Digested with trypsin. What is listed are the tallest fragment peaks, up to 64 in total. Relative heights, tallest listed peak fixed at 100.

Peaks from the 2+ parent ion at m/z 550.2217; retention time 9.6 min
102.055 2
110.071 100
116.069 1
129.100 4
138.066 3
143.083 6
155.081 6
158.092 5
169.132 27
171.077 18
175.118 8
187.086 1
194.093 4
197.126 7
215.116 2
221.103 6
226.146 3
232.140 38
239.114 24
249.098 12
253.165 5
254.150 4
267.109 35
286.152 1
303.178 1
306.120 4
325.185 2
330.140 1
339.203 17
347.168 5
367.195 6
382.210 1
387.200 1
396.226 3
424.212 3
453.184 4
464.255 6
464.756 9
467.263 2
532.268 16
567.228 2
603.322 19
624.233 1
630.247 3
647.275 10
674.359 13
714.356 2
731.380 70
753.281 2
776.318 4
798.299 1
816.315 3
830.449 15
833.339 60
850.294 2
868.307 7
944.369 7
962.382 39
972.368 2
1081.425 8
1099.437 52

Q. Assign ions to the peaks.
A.
110.071  immonium H
833.339  y8
1099.437  parent
962.382  y9
232.140  y2
267.109  b2
239.114  a2
249.098  b2-H2O
647.275  y6
175.118  y1
944.369  y9-H2O
868.307  b8
347.168  y3
158.092  y1-NH3
776.318  y7
306.120  b3-H2O
816.315  y8-NH3
630.247  y6-NH3
215.116  y2-NH3
753.281  b7
102.055  immonium E
850.294  b8-H2O
330.140  y3-NH3
624.233  b6

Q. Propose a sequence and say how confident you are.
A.
* HEGENGEDGR | 0.99